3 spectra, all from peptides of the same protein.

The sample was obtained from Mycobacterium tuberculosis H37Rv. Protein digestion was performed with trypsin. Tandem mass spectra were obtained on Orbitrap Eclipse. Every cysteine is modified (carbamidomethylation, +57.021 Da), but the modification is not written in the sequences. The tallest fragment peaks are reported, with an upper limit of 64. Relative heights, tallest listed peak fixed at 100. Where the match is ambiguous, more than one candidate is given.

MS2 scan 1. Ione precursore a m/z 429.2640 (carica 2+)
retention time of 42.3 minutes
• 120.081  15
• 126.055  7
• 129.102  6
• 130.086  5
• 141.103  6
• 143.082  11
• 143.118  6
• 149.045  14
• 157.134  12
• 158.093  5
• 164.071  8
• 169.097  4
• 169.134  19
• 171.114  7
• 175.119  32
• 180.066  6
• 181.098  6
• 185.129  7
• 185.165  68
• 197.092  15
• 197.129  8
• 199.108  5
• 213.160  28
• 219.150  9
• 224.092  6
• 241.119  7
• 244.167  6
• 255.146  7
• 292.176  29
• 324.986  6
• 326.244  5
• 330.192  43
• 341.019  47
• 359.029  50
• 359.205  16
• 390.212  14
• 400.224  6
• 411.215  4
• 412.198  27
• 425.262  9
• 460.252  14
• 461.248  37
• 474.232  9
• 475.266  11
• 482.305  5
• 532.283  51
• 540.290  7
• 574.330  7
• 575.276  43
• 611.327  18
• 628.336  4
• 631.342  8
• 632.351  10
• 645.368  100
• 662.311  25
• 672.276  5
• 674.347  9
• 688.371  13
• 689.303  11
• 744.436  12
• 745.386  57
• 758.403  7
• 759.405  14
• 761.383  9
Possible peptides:
1) IVLAAGGTR: 0.99
Peaks accounted for:
mz,ion
158.093,y1-NH3
175.119,y1
185.165,a2
213.160,b2
326.244,b3
390.212,y4
461.248,y5
532.283,y6
628.336,y7-NH3
645.368,y7
744.436,y8
Looks chimeric with: IGITDSPR, 2+, precursor 429.74. Ions: b2 171.114, y3 359.205, y4 474.232, y5 575.276, y7 745.386

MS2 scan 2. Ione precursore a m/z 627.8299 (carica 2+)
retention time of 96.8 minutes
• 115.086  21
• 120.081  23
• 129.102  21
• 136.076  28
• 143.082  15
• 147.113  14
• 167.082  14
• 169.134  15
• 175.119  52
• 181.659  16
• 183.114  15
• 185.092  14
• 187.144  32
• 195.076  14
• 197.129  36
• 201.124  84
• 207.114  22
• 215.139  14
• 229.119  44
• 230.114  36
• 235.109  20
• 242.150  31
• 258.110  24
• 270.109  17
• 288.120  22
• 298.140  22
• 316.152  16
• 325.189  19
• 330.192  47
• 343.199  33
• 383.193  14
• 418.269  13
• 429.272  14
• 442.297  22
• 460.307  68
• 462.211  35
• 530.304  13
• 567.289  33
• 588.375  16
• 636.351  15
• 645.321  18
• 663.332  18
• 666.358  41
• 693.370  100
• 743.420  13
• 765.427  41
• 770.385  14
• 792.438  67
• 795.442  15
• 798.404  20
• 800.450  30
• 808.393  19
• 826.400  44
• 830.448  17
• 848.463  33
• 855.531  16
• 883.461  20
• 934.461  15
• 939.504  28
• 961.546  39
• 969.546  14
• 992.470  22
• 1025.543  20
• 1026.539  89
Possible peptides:
1) VESFVGYVAQR: 0.99
Peaks accounted for:
mz,ion
120.081,imm F
136.076,imm Y
175.119,y1
201.124,a2
229.119,b2
298.140,b3-H2O
316.152,b3
636.351,y5
693.370,y6
792.438,y7
934.461,b9-H2O
939.504,y8
1026.539,y9

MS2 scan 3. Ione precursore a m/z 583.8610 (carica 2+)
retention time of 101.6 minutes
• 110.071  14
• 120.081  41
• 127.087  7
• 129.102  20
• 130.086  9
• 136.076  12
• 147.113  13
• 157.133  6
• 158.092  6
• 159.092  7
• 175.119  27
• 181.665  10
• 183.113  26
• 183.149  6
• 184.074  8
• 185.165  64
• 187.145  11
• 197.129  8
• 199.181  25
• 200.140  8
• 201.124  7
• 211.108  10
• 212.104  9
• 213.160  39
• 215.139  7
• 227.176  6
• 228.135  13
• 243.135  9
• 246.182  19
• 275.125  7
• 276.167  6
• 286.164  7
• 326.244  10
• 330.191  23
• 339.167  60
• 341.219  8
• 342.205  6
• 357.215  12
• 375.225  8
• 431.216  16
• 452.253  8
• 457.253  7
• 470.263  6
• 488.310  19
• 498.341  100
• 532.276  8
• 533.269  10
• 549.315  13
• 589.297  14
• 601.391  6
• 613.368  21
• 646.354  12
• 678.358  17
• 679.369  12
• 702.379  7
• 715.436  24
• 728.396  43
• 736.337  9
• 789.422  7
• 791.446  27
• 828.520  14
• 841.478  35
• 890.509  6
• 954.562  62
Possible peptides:
1) LVLIDDPILR: 0.99
Peaks accounted for:
mz,ion
158.092,y1-NH3
175.119,y1
185.165,a2
213.160,b2
326.244,b3
342.205,int(LID)
498.341,y4
613.368,y5
728.396,y6
841.478,y7
954.562,y8
Looks chimeric with: IDKGEFVFLIGPSGSGK, 3+, precursor 584.32. Ions: y1 147.113, b3 357.215, y6 532.276, y7 589.297, y8 702.379

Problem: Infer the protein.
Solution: Probable M18 family aminopeptidase 2 (apeB, P9WHT1).

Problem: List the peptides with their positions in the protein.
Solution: LVLIDDPILR (137-146), VESFVGYVAQR (179-189), IVLAAGGTR (286-294).

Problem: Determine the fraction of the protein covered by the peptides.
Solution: Sequence coverage is 7% (30 of 433 residues).